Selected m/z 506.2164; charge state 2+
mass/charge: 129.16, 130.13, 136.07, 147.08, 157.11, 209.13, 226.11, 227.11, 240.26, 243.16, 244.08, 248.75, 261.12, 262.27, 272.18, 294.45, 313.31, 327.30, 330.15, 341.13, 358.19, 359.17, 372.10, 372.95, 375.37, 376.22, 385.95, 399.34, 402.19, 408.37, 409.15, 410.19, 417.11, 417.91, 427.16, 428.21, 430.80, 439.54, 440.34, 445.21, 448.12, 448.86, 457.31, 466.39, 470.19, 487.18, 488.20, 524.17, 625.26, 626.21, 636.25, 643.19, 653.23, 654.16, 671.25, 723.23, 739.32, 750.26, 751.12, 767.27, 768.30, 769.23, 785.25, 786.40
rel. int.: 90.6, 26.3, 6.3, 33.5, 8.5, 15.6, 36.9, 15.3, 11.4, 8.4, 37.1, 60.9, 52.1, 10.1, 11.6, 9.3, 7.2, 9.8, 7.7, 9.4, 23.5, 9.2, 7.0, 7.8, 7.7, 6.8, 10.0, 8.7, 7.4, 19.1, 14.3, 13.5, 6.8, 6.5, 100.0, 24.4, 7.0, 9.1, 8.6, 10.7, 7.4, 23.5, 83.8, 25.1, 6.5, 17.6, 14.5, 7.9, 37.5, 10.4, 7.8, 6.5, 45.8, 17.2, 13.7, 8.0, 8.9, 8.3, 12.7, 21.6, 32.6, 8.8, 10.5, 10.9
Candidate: RSNS[Phospho]PENK - secure
Mods: phosphorylation on S4; Formula: C36H63N14O18P; Calculated monoisotopic mass: 1010.4182 Da; Bond coverage: 5 of 7; Taxon: Mus musculus; Measured neutral mass: 1010.418 Da; Order not fixed by the main ion series: R1-S2, P5-E6
Interpreted peaks: 129.16: a1 or y1-H2O | 147.08: y1 | 226.11: b2-H2O | 243.16: y2-H2O | 244.08: b2 | 261.12: y2 | 330.15: a3 | 341.13: b3-NH3 | 358.19: b3 | 372.10: y3-H2O | 427.16: b4-H3PO4 | 428.21: b4-H3PO4 isotope | 457.31: parent-H3PO4++ | 470.19: y4-NH3 | 487.18: y4 | 524.17: b5-H3PO4 | 636.25: y5-H2O | 653.23: b6-H3PO4 | 723.23: a6 | 750.26: y6-H2O | 767.27: b7-H3PO4 | 768.30: y6 | 769.23: y6 isotope

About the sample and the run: Taxonomy: Mus musculus. Sample details: material: endothelial cells; extract: phosphopeptide enrichment, TiO2. The spectra were recorded on Orbitrap Fusion Lumos. Fragment tolerance: 0.5 m/z.